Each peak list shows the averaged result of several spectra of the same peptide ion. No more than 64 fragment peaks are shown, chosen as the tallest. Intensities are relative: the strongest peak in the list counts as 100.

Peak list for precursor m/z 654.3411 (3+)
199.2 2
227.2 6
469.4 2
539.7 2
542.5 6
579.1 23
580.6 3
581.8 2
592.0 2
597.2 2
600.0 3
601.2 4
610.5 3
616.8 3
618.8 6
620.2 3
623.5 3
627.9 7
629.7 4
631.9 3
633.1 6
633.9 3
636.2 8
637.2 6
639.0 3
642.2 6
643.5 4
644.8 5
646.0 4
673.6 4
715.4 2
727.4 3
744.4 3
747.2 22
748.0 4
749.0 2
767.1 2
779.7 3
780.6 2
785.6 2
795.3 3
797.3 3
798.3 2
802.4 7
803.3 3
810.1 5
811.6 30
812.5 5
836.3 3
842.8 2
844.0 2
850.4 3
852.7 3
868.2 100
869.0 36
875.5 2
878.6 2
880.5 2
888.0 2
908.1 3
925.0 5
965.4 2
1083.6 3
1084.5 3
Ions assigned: 744.4 y6 | 1083.6 y9 | 542.5 y9^2 | 600.0 y10^2 | 747.2 y12^2 | 811.6 y13^2 | 868.2 y14^2 | 579.1 y14^3 | 227.2 b2 | 469.4 b4 | 908.1 b15^2 | 199.2 a2 | 1084.5 y9 iso1
Peptide call: LLIEFM(ox)DPELFAHLEK 0.99
Mods: oxidation on M6
Chemical formula: C92H141N19O26S
Calculated monoisotopic mass: 1960.0016 Da
Intensity explained: 50%
Bonds covered: 7 of 15

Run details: The material is from Schizosaccharomyces pombe. Fragmentation | CID. Fragment m/z values are accurate only to about 0.5.